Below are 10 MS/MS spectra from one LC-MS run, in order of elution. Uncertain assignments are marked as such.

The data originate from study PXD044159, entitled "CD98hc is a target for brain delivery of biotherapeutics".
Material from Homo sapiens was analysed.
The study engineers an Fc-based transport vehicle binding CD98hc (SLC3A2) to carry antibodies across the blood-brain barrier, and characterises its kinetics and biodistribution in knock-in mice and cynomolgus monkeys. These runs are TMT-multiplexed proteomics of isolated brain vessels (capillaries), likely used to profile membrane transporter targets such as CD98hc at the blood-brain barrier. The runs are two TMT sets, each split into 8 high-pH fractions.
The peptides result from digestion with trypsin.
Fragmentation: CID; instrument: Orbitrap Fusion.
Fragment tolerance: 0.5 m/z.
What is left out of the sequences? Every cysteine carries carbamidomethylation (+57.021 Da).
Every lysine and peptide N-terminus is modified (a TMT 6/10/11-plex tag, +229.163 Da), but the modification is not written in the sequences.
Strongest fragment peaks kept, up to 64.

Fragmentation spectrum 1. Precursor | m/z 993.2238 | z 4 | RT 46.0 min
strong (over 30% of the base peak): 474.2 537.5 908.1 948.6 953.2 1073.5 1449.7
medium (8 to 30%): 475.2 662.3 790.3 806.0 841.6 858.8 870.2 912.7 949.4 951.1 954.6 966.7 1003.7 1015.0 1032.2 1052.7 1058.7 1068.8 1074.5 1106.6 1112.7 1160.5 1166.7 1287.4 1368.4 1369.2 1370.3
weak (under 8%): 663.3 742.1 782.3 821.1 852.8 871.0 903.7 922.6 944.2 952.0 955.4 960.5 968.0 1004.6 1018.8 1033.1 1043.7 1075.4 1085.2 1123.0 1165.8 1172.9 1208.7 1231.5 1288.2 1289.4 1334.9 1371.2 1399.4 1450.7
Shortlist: no peptide assigned

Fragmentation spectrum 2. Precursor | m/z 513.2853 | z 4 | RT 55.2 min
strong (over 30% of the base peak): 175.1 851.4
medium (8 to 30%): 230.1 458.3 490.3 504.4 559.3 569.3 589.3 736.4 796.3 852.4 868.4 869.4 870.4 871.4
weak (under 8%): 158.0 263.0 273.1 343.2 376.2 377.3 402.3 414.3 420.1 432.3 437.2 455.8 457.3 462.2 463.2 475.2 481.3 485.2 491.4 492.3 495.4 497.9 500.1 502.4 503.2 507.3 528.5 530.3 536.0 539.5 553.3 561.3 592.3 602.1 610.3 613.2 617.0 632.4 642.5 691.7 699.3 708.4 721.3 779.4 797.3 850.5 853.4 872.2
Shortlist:
1. DIDLTRM(+15.99)EYIPVAIR 35%
2. anything else 65%
Identified fragments:
y1: 175.1
y4 or b2: 458.3
y14^3: 569.3

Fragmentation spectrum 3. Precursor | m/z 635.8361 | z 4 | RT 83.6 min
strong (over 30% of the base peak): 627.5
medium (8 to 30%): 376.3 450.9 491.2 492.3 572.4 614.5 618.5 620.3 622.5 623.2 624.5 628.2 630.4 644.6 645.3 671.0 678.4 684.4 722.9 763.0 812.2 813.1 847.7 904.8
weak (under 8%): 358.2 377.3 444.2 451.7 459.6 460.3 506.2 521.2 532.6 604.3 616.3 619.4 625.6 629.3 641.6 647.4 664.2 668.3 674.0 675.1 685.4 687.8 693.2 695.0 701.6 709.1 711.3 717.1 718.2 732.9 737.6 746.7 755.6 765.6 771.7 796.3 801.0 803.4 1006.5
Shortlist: no peptide assigned

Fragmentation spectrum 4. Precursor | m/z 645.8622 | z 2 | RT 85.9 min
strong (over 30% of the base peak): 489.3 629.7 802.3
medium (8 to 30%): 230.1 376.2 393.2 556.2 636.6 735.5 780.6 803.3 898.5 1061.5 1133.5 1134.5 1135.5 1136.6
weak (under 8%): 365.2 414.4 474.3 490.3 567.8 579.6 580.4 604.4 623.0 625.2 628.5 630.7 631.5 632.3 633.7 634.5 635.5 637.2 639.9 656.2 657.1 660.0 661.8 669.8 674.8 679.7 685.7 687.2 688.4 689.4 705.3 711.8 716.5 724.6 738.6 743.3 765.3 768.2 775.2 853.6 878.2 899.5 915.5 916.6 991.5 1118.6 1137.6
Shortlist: not identified

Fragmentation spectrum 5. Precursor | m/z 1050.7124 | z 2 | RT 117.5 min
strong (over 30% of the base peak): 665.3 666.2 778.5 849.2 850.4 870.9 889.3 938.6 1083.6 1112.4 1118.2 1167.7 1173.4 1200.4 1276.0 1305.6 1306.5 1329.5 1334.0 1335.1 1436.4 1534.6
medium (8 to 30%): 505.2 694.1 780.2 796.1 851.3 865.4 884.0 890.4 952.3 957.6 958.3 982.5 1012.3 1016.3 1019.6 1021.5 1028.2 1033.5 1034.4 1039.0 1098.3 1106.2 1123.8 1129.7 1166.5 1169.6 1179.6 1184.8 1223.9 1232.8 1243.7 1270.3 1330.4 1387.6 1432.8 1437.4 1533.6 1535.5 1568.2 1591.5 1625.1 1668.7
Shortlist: unidentified

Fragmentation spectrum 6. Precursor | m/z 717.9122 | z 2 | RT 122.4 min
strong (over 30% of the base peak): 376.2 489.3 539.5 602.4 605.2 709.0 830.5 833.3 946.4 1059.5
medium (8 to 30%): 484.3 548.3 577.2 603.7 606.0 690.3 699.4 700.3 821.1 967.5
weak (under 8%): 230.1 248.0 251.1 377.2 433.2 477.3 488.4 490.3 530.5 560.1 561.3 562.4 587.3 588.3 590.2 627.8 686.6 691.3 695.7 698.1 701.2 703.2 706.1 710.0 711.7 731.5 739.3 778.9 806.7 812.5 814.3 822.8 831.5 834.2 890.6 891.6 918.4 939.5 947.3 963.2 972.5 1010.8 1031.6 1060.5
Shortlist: no peptide assigned

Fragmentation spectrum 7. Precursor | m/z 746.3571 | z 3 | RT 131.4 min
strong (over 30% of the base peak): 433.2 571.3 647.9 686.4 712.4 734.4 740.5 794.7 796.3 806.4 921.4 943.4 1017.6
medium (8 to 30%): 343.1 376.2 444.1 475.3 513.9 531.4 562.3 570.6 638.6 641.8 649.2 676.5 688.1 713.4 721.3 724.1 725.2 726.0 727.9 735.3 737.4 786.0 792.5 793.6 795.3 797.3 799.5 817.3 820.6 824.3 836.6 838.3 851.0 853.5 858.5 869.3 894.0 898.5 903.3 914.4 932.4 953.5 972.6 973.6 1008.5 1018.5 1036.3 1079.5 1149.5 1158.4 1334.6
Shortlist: not identified

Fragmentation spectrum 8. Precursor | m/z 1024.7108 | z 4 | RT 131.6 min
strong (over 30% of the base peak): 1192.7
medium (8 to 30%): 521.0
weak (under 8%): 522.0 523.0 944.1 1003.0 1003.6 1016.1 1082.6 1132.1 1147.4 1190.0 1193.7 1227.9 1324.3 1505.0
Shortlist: unidentified

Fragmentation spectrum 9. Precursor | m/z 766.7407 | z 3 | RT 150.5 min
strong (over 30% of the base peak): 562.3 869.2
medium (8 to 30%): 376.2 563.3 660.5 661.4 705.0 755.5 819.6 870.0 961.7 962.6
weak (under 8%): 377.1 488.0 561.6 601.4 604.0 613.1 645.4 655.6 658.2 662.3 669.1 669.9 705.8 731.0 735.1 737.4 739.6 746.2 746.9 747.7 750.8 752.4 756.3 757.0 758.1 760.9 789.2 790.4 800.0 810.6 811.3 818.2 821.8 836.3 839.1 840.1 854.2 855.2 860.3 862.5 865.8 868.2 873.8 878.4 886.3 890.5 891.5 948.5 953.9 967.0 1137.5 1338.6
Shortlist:
1. EPLM(+15.99)EEYSIATQVWK 99%
Identified fragments:
y1: 376.2
y1+i: 377.1
y2: 562.3
y2+i: 563.3
b9-H2O^2: 660.5
y3: 661.4
y3+i: 662.3
b10^2: 705.0
b11^2: 755.5
b12^2: 819.6
b13^2: 869.2
y5: 890.5
y5+i: 891.5

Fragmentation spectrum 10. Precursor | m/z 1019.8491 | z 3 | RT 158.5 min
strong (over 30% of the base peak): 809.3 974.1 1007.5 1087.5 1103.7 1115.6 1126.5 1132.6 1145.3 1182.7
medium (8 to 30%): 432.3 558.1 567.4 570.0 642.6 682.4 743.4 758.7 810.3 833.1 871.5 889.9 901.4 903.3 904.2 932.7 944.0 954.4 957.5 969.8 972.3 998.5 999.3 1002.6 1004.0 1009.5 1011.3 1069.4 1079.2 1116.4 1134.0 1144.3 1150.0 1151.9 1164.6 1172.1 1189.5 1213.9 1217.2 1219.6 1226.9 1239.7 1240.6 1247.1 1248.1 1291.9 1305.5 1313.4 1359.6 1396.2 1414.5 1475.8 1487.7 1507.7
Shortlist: no reliable match